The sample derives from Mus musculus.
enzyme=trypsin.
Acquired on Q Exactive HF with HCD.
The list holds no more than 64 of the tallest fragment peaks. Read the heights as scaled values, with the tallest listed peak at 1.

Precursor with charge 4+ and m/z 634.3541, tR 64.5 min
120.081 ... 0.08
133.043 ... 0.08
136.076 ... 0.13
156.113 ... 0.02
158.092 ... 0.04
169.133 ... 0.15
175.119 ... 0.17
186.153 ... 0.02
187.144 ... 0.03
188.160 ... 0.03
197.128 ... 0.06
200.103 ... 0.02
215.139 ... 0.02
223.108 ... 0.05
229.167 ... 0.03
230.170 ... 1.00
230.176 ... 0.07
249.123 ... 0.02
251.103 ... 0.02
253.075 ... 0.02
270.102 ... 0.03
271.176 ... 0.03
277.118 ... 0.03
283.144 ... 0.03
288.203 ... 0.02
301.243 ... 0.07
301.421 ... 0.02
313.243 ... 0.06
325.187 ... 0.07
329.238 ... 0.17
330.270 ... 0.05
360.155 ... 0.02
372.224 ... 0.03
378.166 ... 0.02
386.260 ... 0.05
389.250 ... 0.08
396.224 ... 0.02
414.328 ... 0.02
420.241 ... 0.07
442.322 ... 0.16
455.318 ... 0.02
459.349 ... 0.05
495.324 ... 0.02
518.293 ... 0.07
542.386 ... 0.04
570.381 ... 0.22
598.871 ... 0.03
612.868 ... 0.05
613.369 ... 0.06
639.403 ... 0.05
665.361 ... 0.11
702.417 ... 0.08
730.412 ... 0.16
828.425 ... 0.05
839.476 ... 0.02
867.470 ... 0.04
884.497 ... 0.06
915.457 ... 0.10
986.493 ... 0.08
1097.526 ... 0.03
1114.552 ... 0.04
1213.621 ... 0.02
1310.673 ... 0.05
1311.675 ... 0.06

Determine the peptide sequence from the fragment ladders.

In neutral form, the 4+ precursor at m/z 634.3541 has a mass of 2533.387 Da.

For the y series, read from the C-terminus and start from water plus a proton (19.018):
y1 175.119: +156.101 = R
y2 288.203: +113.084 = L/I
y3 389.250: +101.047 = T
y4 518.293: +129.043 = E
y5 665.361: +147.068 = F
y6 828.425: +163.064 = Y
y7 915.457: +87.032 = S
y8 986.493: +71.036 = A
y9 1114.552: +128.059 = Q
y10 1213.621: +99.069 = V
y11 1310.673: +97.052 = P
What is left from the last y ion to MH+: 1223.72 = a gap that this step does not resolve

Stepping through the b ions from the N-terminus, beginning from a proton (1.007):
b1 329.238: +328.231 = V with the terminal +229.16
b2 442.322: +113.084 = L/I
b3 570.381: +128.059 = Q
b4 730.412: +160.031 = C(+57.02)
b5 867.470: +137.058 = H

b 867.470 plus y 1310.673 differs from the neutral mass plus two protons by 357.26 = K(+229.16)

The matched peptide is [+229.1629]-VLQC[+57.0215]HK[+229.1629]PVQASYFETLR, calculated mass 2533.388 Da. Telling L from I takes more than these masses.

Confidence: 99%
Assigned peaks: 120.081 imm. F, 133.043 imm. C(cam), 136.076 imm. Y, 158.092 y1-NH3, 169.133 internal-PV-CO, 175.119 y1, 187.144 internal-TL-CO, 197.128 internal-PV, 200.103 internal-QA, 215.139 internal-TL, 223.108 internal-SY-CO, 230.170 tag ion, 249.123 internal-FE-CO, 251.103 internal-SY, 271.176 y2-NH3, 277.118 internal-FE, 288.203 y2, 301.243 a1, 325.187 internal-PVQ, 329.238 b1, 360.155 internal-FET-H2O, 372.224 y3-NH3, 378.166 internal-FET, 389.250 y3, 396.224 internal-PVQA, 414.328 a2, 442.322 b2, 455.318 internal-K[+229.1629]P, 495.324 internal-HK[+229.1629], 518.293 y4, 542.386 a3, 570.381 b3, 612.868 b6++, 613.369 b6++ iso1, 665.361 y5, 702.417 b8-NH3++, 730.412 b4, 828.425 y6, 839.476 a5, 867.470 b5, 915.457 y7, 986.493 y8, 1097.526 y9-NH3, 1114.552 y9, 1213.621 y10, 1310.673 y11, 1311.675 y11 iso1